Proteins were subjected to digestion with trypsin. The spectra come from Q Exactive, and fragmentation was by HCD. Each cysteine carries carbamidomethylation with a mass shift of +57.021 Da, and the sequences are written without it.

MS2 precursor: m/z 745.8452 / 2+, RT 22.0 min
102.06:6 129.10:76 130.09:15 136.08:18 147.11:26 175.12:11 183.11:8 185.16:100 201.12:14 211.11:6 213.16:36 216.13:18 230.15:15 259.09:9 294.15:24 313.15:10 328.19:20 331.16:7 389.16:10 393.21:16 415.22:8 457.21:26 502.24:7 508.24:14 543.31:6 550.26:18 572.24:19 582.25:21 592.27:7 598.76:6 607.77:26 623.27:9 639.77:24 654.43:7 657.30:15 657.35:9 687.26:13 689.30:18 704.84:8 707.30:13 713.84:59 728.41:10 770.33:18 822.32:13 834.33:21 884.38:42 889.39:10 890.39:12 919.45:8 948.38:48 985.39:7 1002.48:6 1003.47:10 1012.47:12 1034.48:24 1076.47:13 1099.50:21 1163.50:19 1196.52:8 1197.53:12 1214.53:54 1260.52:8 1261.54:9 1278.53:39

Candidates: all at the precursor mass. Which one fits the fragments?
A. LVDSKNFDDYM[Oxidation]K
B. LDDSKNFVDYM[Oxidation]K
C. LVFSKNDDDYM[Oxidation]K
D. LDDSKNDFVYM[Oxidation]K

The answer is A.

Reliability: 0.99
Fragment assignments: 147.11 (y1); 294.15 (y2); 457.21 (y3); 572.24 (y4); 687.26 (y5); 834.33 (y6); 948.38 (y7); 1076.47 (y8); 1163.50 (y9); 582.25 (y9^2); 1278.53 (y10); 639.77 (y10^2); 689.30 (y11^2); 213.16 (b2); 328.19 (b3); 415.22 (b4); 543.31 (b5); 657.35 (b6); 919.45 (b8); 1034.48 (b9); 129.10 (y1-H2O); 130.09 (y1-NH3); 230.15 (y2-CH4SO); 393.21 (y3-CH4SO); 508.24 (y4-CH4SO); 623.27 (y5-CH4SO); 770.33 (y6-CH4SO); 884.38 (y7-CH4SO); 1012.47 (y8-CH4SO); 1099.50 (y9-CH4SO); 550.26 (y9-CH4SO^2); 1214.53 (y10-CH4SO); 1260.52 (y10-H2O); 607.77 (y10-CH4SO^2); 657.30 (y11-CH4SO^2); 185.16 (a2); 713.84 (prec-CH4SO^2); 216.13 (int(SK)); 313.15 (int(DSK-H2O)); 331.16 (int(DSK)); 136.08 (imm. Y)